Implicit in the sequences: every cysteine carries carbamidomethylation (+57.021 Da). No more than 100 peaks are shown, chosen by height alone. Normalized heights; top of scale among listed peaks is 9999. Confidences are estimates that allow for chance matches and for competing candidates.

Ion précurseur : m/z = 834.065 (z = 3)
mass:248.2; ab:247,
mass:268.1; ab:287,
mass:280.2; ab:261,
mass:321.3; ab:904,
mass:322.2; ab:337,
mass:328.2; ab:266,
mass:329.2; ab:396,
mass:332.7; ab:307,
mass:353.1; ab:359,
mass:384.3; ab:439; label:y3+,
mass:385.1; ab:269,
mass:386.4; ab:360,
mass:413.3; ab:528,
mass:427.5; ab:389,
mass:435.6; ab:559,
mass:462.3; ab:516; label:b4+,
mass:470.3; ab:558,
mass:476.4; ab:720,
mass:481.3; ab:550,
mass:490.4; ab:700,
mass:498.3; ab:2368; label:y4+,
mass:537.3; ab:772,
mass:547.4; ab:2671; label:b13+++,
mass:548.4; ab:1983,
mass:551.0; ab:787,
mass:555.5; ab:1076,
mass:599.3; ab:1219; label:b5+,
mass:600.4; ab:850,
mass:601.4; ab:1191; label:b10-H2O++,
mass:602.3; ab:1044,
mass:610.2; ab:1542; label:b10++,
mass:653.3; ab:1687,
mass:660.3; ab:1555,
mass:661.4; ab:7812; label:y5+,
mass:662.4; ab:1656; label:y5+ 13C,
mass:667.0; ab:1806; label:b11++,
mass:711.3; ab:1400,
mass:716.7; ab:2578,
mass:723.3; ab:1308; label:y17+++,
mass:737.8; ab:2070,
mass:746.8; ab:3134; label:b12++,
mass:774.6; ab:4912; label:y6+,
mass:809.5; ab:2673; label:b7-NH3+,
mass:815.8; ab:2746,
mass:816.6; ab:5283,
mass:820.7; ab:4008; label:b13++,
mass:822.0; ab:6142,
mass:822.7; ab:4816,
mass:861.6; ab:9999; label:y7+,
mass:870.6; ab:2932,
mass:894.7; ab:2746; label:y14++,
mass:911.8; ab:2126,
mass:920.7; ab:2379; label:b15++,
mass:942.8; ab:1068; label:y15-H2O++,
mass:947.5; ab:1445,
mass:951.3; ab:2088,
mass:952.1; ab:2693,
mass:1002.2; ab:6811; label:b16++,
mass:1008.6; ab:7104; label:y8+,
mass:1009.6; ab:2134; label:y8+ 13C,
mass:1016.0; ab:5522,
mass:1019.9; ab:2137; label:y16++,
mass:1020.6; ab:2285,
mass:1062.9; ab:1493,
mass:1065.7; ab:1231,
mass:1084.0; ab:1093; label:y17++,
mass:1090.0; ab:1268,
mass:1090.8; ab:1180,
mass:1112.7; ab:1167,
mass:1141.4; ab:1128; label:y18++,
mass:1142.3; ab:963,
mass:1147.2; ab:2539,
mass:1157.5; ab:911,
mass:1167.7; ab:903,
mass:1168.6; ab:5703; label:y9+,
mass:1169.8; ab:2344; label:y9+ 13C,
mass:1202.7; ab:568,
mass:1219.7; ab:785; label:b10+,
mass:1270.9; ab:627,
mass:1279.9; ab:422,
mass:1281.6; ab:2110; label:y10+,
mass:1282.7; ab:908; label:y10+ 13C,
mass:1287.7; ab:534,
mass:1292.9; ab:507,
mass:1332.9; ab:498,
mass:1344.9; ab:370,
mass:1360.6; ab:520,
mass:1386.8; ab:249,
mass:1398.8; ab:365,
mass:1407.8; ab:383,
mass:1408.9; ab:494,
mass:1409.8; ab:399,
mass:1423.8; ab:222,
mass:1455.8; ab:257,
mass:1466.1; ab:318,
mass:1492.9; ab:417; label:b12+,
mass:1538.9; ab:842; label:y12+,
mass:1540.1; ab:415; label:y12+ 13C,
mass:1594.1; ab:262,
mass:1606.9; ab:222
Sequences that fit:
1. MSDQHNLK[+8.0142]EQLCFSLYNAQR[+10.0083]: high, 99%
Modified residues: a heavy SILAC label on K8 and a heavy SILAC label on R20
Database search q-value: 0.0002
Protein match: HTH-type transcriptional regulator MgrA (mgrA, P0C1S0)
Location: 1-20
Species: Staphylococcus aureus
Measured neutral mass: 2499.173 Da

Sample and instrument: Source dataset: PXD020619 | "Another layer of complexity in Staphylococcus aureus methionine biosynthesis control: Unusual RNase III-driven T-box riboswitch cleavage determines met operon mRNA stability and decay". Sample origin: Staphylococcus aureus subsp. aureus str. Newman. Recorded for this sample: strain: Newman; material: cells; medium: chemically defined medium without methionine; treatment: methionine addition after methionine deprivation; dose: 10 mM methionine. The peptides result from digestion with trypsin. Fragment m/z values are accurate only to about 0.5.